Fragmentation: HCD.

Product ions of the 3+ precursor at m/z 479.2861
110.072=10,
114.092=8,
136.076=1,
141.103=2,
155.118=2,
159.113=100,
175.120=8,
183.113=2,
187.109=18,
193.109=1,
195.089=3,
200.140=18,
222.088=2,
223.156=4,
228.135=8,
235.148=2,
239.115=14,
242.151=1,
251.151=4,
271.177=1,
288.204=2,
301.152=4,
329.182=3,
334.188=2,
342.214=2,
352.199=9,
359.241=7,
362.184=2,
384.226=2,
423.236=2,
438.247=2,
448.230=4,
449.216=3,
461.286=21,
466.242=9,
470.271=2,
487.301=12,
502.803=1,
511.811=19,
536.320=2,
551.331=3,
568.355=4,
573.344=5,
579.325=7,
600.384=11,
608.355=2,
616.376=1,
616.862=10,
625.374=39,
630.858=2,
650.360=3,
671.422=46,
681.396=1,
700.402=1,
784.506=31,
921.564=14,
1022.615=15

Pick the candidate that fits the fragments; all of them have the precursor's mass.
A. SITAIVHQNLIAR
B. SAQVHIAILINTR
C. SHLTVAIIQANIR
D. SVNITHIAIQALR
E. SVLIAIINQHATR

The peptide is SVNITHIAIQALR (D). Matched ions (b and y): 2 for A, 2 for B, 2 for C, 15 for D and 3 for E.

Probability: 99%
Fragment assignments:
- a2, 159.113
- y6, 671.422
- y11++, 625.374
- y7, 784.506
- y8++, 461.286
- y9++, 511.811
- internal NI-CO, 200.140
- b2, 187.109
- y9, 1022.615
- y8, 921.564
- internal TH, 239.115
- y4, 487.301
- y5, 600.384
- y11-NH3++, 616.862
- H immonium, 110.072
- internal ITH, 352.199
- internal NITH, 466.242
- internal NI, 228.135
- y1, 175.120
- y3, 359.241
- b3, 301.152
- y10++, 568.355
- internal HI, 251.151
- internal HI-CO, 223.156
- internal NIT, 329.182
- y4-NH3, 470.271
- internal ITH-H2O, 334.188
- y2, 288.204
- y3-NH3, 342.214
- internal THIA, 423.236
- internal AIQA, 384.226
- y9-H2O++, 502.803
- internal IQ, 242.151
- y2-NH3, 271.177